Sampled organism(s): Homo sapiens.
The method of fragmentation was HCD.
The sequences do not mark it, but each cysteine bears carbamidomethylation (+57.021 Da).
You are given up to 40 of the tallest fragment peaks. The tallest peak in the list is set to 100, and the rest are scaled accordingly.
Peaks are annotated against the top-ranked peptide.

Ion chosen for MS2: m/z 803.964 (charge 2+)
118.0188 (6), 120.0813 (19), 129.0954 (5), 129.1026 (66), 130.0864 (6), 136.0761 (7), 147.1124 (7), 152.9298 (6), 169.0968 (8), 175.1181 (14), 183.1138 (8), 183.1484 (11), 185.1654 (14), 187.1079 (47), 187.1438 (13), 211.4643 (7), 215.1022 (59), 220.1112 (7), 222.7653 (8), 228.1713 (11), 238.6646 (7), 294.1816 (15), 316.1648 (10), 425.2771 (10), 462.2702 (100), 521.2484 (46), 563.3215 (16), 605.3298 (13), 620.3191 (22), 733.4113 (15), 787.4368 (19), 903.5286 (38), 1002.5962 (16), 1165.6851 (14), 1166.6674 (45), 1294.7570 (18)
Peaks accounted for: {"y4": 462.27, "y1-H2O": 129.10, "y8": 903.53, "imm. F": 120.08, "y7-NH3": 787.44, "y5": 563.32, "y9": 1002.60, "y2": 294.18, "internal-PAF": 316.16, "y1": 147.11, "imm. Y": 136.08, "y1-NH3": 130.09}
Peptide: RERYVVQITPAFK
Estimated probability: 90%
Runners-up: none close
Modified residues: none; Theoretical neutral mass: 1605.8991 Da; Cleavages seen: 6 of 12; Source protein: Protein mab-21-like 2 (MAB21L2, Q9Y586); Residues whose order the peaks leave open: R1-Y4, V6-I8, P10-A11